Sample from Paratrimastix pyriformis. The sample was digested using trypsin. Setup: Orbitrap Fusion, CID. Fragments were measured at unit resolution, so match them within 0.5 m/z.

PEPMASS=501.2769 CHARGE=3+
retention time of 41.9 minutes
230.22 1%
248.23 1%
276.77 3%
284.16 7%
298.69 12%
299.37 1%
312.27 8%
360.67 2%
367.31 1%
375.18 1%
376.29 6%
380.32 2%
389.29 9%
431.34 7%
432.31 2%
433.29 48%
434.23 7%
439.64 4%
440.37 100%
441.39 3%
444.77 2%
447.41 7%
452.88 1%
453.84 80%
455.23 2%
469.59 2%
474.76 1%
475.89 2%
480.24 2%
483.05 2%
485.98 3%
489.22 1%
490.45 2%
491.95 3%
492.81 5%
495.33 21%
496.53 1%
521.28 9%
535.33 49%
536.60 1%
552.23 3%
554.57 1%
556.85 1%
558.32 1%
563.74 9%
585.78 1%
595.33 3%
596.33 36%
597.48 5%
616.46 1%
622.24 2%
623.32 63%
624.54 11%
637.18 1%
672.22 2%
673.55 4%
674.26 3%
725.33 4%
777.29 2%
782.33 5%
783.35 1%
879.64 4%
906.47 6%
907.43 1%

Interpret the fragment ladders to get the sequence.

Precursor (3+) at m/z 501.2769: neutral mass 1500.809 Da.

y ladder, read from the C-terminal end, beginning with water plus a proton (19.018):
y1 376.29: +357.27 = K(+229.16)
y2 433.29: +57.00 = G
y3 596.33: +163.04 = Y
y4 725.33: +129.00 = E
y5 782.33: +57.00 = G
The gap from the last y ion to the whole peptide (MH+) is 719.49, which corresponds to residues left unassigned

b series, N-terminal residue first, counted from a proton (1.007):
b? 495.33: +494.32 = a gap that may be H + Q, after taking off the terminal +229.16 (this step gives no order)
b? 552.23: +56.90 = G
b? 623.32: +71.09 = A
b? 906.47: +283.15 = a gap that may be P + W (this step gives no order)
From the last b ion to the whole peptide (MH+, less water): 577.34 = residues left unassigned

b 623.32 plus y 782.33 differs from the neutral mass plus two protons by 97.17 = P

Reading, N- to C-terminus: <494.32>GAPGEYGK(+229.16) (unresolved stretches are given as masses).

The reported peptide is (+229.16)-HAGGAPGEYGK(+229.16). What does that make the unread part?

(+229.16)-HAG accounts for the 494.32 gap (calc. 494.280).
Total: 1500.809 Da calculated, 1500.809 Da from the precursor.

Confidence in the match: 0.99
Labelled peaks:
- b4++, 276.77
- y3++, 298.69
- b5++, 312.27
- b6++, 360.67
- y1+, 376.29
- b7++, 389.29
- y2+, 433.29
- y2+ iso1, 434.23
- y6++, 440.37
- b8++, 453.84
- y7++, 475.89
- b3+, 495.33
- b9++, 535.33
- b4+, 552.23
- b10++, 563.74
- y3+, 596.33
- y3+ iso1, 597.48
- b5+, 623.32
- y4+, 725.33
- y5+, 782.33
- y5+ iso1, 783.35
- b8+, 906.47
- b8+ iso1, 907.43